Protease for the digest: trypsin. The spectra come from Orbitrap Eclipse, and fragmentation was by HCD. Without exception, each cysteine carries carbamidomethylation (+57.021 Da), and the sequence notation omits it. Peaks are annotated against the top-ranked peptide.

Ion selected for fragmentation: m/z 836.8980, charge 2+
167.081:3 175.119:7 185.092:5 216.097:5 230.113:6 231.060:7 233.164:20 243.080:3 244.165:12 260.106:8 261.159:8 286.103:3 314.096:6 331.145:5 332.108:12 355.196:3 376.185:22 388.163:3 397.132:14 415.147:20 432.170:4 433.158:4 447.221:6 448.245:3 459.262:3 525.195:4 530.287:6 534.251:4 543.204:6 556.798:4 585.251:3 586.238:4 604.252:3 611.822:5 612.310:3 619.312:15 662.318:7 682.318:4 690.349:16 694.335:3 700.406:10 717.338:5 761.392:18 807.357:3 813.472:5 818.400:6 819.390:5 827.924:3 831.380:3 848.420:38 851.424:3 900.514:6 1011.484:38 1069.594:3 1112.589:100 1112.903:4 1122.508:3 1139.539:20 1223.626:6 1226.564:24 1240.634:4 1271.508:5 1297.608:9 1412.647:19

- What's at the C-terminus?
  That is arginine (R).

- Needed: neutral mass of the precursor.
  1671.781 Da = 2 × (m/z − 1.00728).

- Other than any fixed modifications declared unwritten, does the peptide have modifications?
  No, none.

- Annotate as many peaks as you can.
  y1 (175.119) | y4 (448.245) | y6 (619.312) | y7 (690.349) | y8 (761.392) | y9 (848.420) | y10 (1011.484) | y11 (1139.539) | y12 (1226.564) | y13 (1297.608) | y14 (1412.647) | b2 (261.159) | b3 (376.185) | b4 (447.221) | b5 (534.251) | b6 (662.318) | y11-NH3 (1122.508) | b7-H2O (807.357) | a2 (233.164) | int(SQ) (216.097) | int(SAA) (230.113)

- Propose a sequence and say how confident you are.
  FLDASQYSAAGNSSVR
Posterior probability: 99%
Next best: n/a

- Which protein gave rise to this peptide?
  Exocyst complex component Sec8 (Exoc4, A0A8C2M746), residues 242 to 257 (other genes whose proteins hold it: 1).

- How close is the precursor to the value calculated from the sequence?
  The error is -2.3 ppm relative to the theoretical m/z of 836.8999.

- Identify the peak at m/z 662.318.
  m/z 662.318 is due to b6, that is, the first 6 residues (FLDASQ), charge 1+.